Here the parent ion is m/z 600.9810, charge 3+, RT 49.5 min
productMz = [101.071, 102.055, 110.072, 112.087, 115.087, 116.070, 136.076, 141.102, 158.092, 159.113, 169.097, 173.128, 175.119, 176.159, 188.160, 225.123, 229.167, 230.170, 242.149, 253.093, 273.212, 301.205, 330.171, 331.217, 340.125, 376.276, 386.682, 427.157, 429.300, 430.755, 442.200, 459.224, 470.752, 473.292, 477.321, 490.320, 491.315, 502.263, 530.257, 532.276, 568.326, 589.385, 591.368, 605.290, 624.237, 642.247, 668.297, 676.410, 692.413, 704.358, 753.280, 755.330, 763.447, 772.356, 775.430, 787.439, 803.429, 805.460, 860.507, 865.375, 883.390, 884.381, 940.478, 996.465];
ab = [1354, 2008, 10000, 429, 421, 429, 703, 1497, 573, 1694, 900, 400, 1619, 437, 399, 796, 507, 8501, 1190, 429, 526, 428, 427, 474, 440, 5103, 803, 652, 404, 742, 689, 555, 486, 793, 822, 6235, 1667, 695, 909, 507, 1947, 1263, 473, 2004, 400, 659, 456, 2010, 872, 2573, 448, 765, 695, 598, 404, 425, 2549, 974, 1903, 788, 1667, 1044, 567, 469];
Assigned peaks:
376.276	y1
490.320	y2
589.385	y3
676.410	y4
805.460	y5
242.149	b2
668.297	b6
755.330	b7
883.390	b8
442.200	b8 2+
996.465	b9
473.292	y2-NH3
787.439	y5-H2O
225.123	b2-NH3
865.375	b8-H2O
253.093	internal HD
340.125	internal SHD
427.157	internal SSHD
101.071	immonium Q
102.055	immonium E
110.072	immonium H
230.170	cleaved tag
Match: IQSSHDSQLESVNK(+229.16)
Conf.: 99%
PTMs: a TMT 6/10/11-plex tag on K14; Theoretical neutral mass: 1799.9216 Da; Precursor error: -0.3 ppm; Share of listed intensity explained: 56%; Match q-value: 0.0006; Species: Canis lupus; Neutral mass: 1799.921 Da; Order not shown by the fragments: I1-Q2, S3-D6

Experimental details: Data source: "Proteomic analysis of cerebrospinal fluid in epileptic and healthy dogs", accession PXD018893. The sample under study is from Canis lupus familiaris. Conditions of this sample: material: cerebrospinal fluid. Protein digestion was performed with trypsin. Instrument: Q Exactive Plus.